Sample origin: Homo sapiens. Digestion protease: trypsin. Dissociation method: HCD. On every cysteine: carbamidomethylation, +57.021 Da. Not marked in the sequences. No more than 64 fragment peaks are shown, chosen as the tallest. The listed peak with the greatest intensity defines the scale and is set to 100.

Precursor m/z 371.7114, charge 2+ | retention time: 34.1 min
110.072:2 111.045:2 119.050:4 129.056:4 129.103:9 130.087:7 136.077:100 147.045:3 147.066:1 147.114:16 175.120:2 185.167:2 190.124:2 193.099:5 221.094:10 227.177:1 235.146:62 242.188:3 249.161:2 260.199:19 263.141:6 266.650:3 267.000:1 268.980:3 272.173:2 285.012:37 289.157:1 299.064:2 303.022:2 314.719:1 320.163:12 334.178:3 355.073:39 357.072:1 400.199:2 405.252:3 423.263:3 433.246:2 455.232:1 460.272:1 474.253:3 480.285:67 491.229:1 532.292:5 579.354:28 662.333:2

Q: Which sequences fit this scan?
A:
* YVGYIK (0.98)

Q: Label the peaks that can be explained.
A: 147.11: y1, 260.20: y2, 423.26: y3, 480.29: y4, 579.35: y5, 263.14: b2, 320.16: b3, 129.10: y1-H2O, 130.09: y1-NH3, 242.19: y2-H2O, 405.25: y3-H2O, 235.15: a2, 193.10: internal-GY-CO, 221.09: internal-GY, 334.18: internal-GYI, 433.25: internal-VGYI, 136.08: immonium Y

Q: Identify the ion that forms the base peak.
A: The signal at m/z 136.077 is annotated immonium Y: the immonium ion of tyrosine.

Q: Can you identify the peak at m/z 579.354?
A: The ion y5 accounts for m/z 579.354: the last 5 residues (VGYIK), charge 1+.

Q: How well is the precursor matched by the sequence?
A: With a calculated m/z of 371.7103, the error comes to +2.9 ppm.

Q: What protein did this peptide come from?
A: Histone acetyltransferase KAT2B (KAT2B, Q92831), residues 633 to 638.